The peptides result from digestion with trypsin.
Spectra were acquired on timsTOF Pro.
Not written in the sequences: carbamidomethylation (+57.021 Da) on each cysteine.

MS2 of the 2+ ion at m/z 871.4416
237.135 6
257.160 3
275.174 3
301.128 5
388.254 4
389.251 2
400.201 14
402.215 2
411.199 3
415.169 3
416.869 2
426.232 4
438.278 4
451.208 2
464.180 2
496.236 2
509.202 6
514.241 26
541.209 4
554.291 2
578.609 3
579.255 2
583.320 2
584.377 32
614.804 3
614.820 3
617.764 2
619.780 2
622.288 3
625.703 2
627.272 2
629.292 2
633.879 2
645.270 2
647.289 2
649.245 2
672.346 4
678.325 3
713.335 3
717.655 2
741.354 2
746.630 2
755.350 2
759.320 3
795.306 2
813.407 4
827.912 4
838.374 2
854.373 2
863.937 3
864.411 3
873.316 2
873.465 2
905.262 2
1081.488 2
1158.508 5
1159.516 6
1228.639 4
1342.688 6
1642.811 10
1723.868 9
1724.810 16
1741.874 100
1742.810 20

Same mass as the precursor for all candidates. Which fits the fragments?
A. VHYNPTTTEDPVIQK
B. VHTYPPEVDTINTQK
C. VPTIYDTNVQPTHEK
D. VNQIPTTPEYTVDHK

Which one? A, VHYNPTTTEDPVIQK.

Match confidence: 0.99
Peak assignments: parent = 1741.874, y5 = 584.377, b4 = 514.241, b3 = 400.201, y14 = 1642.811, b2 = 237.135, b10 isotope = 1159.516, y12 = 1342.688, b10 = 1158.508, y11 = 1228.639, y3 = 388.254, y2 = 275.174, y2-H2O = 257.160, y11++ = 614.820, b4-H2O = 496.236, int. PTTTED = 645.270